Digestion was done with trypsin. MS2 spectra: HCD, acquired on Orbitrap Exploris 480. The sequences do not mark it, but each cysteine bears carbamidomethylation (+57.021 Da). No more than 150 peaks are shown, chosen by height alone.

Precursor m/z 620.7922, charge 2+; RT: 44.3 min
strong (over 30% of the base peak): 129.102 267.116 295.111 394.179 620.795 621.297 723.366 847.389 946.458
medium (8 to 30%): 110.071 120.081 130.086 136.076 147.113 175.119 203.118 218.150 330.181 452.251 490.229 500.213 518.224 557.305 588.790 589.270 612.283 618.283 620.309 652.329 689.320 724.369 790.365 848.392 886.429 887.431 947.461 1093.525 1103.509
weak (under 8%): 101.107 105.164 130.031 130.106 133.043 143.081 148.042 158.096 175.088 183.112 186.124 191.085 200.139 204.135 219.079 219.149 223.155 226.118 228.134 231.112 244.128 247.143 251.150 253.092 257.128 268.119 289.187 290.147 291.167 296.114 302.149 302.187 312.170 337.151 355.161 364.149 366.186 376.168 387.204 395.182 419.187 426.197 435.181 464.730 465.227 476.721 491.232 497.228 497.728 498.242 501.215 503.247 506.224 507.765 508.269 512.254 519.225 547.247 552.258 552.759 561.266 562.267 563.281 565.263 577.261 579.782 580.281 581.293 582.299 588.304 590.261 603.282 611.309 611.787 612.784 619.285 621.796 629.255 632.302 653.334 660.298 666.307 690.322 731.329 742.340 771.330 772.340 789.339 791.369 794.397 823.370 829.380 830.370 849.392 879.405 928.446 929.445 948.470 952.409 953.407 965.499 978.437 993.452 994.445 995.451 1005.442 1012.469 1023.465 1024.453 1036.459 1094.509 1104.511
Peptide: Q[Ammonia-loss]DKYAAEYAAK
Reliability: 70%
Measured neutral mass: 1239.570 Da
Annotation: 147.113 = y(1) +K, 218.150 = y(2) +A, 289.187 = y(3) +A, 452.251 = y(4) +Y, 581.293 = y(5) +E, 652.329 = y(6) +A, 723.366 = y(7) +A, 886.429 = y(8) +Y, 507.765 = y(9) 2+ +K, 355.161 = b(3) +Q[Ammonia-loss]DK, 518.224 = b(4) +Y, 660.298 = b(6) +AA, 789.339 = b(7) +E, 952.409 = b(8) +Y, 129.102 = y(1)-H2O, 130.086 = y(1)-NH3, 200.139 = y(2)-H2O, 563.281 = y(5)-H2O, 337.151 = b(3)-H2O, 500.213 = b(4)-H2O, 771.330 = b(7)-H2O, 490.229 = a(4), 632.302 = a(6), 611.787 = precursor-H2O 2+, 612.283 = precursor-NH3 2+, 620.795 = precursor 2+, 364.149 = AEY internal, 101.107 = imm K, 136.076 = imm Y, 130.106 = y(1)-H2O M+1, 491.232 = a(4) M+1, 501.215 = b(4)-H2O M+1, 508.269 = y(9) 2+ M+1, 519.225 = b(4) M+1, 582.299 = y(5) M+1, 612.784 = precursor-NH3 2+ M+1, 621.297 = precursor 2+ M+1, 621.796 = precursor 2+ M+2, 653.334 = y(6) M+1, 724.369 = y(7) M+1, 772.340 = b(7)-H2O M+1, 887.431 = y(8) M+1, 953.407 = b(8) M+1